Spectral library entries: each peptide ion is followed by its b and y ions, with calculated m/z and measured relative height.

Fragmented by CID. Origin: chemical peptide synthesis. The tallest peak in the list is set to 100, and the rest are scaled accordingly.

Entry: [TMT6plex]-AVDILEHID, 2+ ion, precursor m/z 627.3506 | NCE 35
247.13 1 y2
301.21 1 b1
384.19 10 y3
400.28 2 b2
504.29 100 b7 2+
513.23 4 y4
515.30 29 b3
560.83 70 b8 2+
628.39 2 b4
739.40 8 y6
741.47 21 b5
870.51 73 b6
1007.57 5 b7

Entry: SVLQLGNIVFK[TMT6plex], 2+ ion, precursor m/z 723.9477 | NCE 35
300.19 2 b3
376.28 61 y1
425.27 1 y5 2+
428.25 6 b4
510.33 2 y7 2+
523.34 76 y2
541.33 13 b5
574.36 20 y8 2+
598.36 6 b6
622.41 100 y3
630.90 14 y9 2+
680.43 9 y10 2+
712.40 10 b7
735.50 15 y4
825.48 40 b8
849.54 15 y5
906.56 49 y6
924.55 27 b9
1019.65 24 y7
1071.62 24 b10
1147.70 4 y8

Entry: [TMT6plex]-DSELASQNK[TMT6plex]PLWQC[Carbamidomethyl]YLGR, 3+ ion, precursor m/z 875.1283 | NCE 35
345.20 16 b1
432.23 5 b2
491.73 1 y7 2+
508.29 6 y4
548.27 2 y8 2+
561.27 26 b3
596.80 4 y9 2+
668.32 15 y5
674.36 23 b4
716.40 81 b9 2+
745.39 27 b5
764.92 7 b10 2+
775.43 15 y10 2+
796.38 17 y6
821.46 25 b11 2+
832.42 34 b6
896.48 10 y12 2+
914.50 21 b12 2+
940.00 25 y13 2+
960.48 11 b7
975.51 25 y14 2+
978.53 27 b13 2+
982.46 26 y7
1032.06 20 y15 2+
1058.55 9 b14 2+
1074.53 18 b8
1095.54 7 y8
1096.58 13 y16 2+
1140.09 31 y17 2+
1192.59 100 y9
1196.62 13 b16 2+
1225.13 34 b17 2+
1431.78 7 b9
1549.85 2 y10
1641.92 1 b11
1663.89 2 y11
1878.98 1 y13

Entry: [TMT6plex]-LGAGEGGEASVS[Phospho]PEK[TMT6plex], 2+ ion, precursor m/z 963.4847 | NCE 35
343.25 4 b1
376.28 47 y1
400.28 4 b2
471.31 5 b3
505.32 3 y2
528.33 2 b4
578.28 1 y8 2+
602.37 72 y3
635.30 1 y10 2+
657.38 19 b5
699.82 3 y11 2+
714.40 5 b6
728.33 3 y12 2+
763.85 3 y13 2+
769.37 11 y4
771.42 9 b7
792.36 6 y14 2+
868.44 44 y5
900.46 100 b8
955.47 14 y6
971.50 11 b9
1026.51 7 y7
1058.53 9 b10
1155.55 2 y8
1157.60 13 b11
1212.57 5 y9
1269.59 7 y10
1324.60 5 b12
1398.64 1 y11
1421.65 2 b13
1526.69 1 y13
1550.69 14 b14
1583.72 2 y14

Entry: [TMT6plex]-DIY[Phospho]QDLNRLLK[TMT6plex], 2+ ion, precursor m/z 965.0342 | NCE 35
345.20 16 b1
376.28 20 y1
458.28 8 b2
489.36 12 y2
493.34 5 y6 2+
550.85 1 y7 2+
602.44 14 y3
614.88 3 y8 2+
664.32 3 b8 2+
701.31 8 b3
720.86 4 b9 2+
736.40 5 y9 2+
758.54 10 y4
777.40 8 b10 2+
792.94 78 y10 2+
829.37 16 b4
872.59 12 y5
944.40 72 b5
985.67 100 y6
1057.48 6 b6
1100.70 11 y7
1171.52 7 b7
1228.76 7 y8
1327.62 8 b8
1440.71 8 b9
1471.79 6 y9
1553.79 23 b10
1584.87 15 y10

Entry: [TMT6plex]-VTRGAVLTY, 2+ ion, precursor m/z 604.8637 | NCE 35
182.08 10 y1
283.13 36 y2
322.21 10 b4 2+
329.24 10 b1
357.73 13 b5 2+
396.21 5 y3
407.26 33 b6 2+
430.29 8 b2
463.80 100 b7 2+
514.33 100 b8 2+
586.39 38 b3
643.41 3 b4
714.45 5 b5
813.51 36 b6
880.49 23 y8
926.60 54 b7
1027.65 8 b8

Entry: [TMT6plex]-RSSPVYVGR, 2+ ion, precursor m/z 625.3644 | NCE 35
175.12 3 y1
232.14 5 y2
329.20 1 b4 2+
331.21 5 y3
345.70 2 y6 2+
378.73 9 b5 2+
386.27 32 b1
389.22 2 y7 2+
432.73 2 y8 2+
460.26 42 b6 2+
473.30 7 b2
494.27 12 y4
509.80 46 b7 2+
538.31 43 b8 2+
560.34 14 b3
593.34 54 y5
657.39 4 b4
690.39 23 y6
756.46 17 b5
777.43 30 y7
864.46 100 y8
919.52 26 b6
1018.59 17 b7
1075.61 61 b8

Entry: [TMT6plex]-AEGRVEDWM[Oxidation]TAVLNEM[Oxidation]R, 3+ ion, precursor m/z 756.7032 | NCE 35
436.25 11 b6 2+
493.76 100 b7 2+
742.44 22 b5
852.43 11 b13 2+
973.98 56 b15 2+
1047.50 11 b16 2+
1282.59 11 y10

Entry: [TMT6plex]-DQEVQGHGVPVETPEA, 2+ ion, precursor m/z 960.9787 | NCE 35
316.15 4 y3
345.20 2 b1
417.20 4 y4
473.26 19 b2
540.77 18 b8 2+
546.24 2 y5
590.30 20 b9 2+
602.30 5 b3
638.83 2 b10 2+
645.31 5 y6
660.33 6 y13 2+
688.36 27 b11 2+
701.37 13 b4
724.85 15 y14 2+
742.36 51 y7
752.88 30 b12 2+
803.41 24 b13 2+
829.43 11 b5
841.43 5 y8
851.93 14 b14 2+
886.45 17 b6
898.45 15 y9
916.45 68 b15 2+
1023.51 18 b7
1035.51 5 y10
1080.53 11 b8
1092.53 4 y11
1179.60 100 b9
1319.66 4 y13
1375.72 5 b11
1504.76 5 b12
1576.76 4 y15
1605.81 6 b13

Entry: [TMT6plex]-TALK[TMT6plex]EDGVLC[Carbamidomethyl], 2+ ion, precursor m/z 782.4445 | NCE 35
292.13 3 y2
331.22 2 b1
402.26 3 b2
501.32 6 b5 2+
515.34 3 b3
558.84 100 b6 2+
587.35 12 b7 2+
636.88 53 b8 2+
693.42 67 b9 2+
872.60 2 b4
1001.64 1 b5
1049.55 3 y7
1116.67 4 b6
1162.63 2 y8
1233.67 3 y9
1272.76 4 b8
1385.84 2 b9

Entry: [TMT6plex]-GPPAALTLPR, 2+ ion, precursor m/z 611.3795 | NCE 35
175.12 3 y1
272.17 18 y2
287.19 53 b1
384.24 7 b2
385.26 11 y3
419.76 17 y8 2+
468.29 53 y9 2+
486.30 14 y4
552.33 37 b4
599.39 11 y5
623.37 58 b5
670.42 17 y6
736.46 33 b6
741.46 12 y7
837.50 49 b7
838.51 51 y8
935.57 100 y9
950.59 57 b8
1047.64 10 b9

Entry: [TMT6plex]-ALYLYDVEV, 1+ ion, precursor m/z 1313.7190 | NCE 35
414.29 5 b2
577.35 17 b3
690.44 25 b4
853.50 19 b5
968.53 100 b6
1067.60 70 b7
1196.64 72 b8

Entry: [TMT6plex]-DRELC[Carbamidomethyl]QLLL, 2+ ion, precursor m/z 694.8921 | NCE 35
245.19 2 y2
345.20 5 b1
372.22 2 b4 2+
452.23 4 b5 2+
501.30 2 b2
516.26 64 b6 2+
522.80 1 y8 2+
572.80 93 b7 2+
629.34 100 b8 2+
630.34 55 b3
646.36 2 y5
743.42 3 b4
1031.51 8 b6
1044.59 7 y8
1144.60 11 b7
1257.68 1 b8